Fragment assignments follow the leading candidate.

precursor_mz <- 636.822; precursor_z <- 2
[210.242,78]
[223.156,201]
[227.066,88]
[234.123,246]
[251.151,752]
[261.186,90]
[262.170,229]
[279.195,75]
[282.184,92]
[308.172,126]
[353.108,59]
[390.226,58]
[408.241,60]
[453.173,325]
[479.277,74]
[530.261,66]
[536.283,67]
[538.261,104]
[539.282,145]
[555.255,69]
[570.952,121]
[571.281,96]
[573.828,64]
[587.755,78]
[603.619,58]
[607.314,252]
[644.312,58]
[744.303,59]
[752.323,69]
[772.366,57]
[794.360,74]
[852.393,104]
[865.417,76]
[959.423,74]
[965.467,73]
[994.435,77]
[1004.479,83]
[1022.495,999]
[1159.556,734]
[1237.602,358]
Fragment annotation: 279.20 = y2 +QK(+4); 408.24 = y3 +E; 479.28 = y4 +A; 852.39 = y7 +DEE; 965.47 = y8 +L; 1022.50 = y9 +G; 1159.56 = y10 +H; 251.15 = b2 +LH; 308.17 = b3 +G; 536.28 = b5 +LD; 794.36 = b7 +EE; 865.42 = b8 +A; 994.44 = b9 +E; 261.19 = y2-18; 262.17 = y2-17; 390.23 = y3-18; 1004.48 = y9-18; 571.28 = y10-18^2; 223.16 = a2
Top hit: LHGLDEEAEQK(+4)
Match confidence: confident, 99%
Formula: C53H81[2H]4N15O21
Intensity explained: 62%
Bond coverage: 8 of 10
Protein: DNA replication licensing factor MCM4 (MCM4, P33991)
Position in protein: 429-439
Organism: Homo sapiens
Observed mass: 1271.629 Da

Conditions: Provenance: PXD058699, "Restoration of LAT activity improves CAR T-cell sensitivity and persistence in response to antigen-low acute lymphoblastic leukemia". The sample was obtained from Homo sapiens. Peptides were produced with trypsin as the protease. The mass spectrometer used for acquisition was Q Exactive HF-X. These are deconvoluted peaks, so an ion of higher charge, the precursor included, can appear at its 1+ m/z.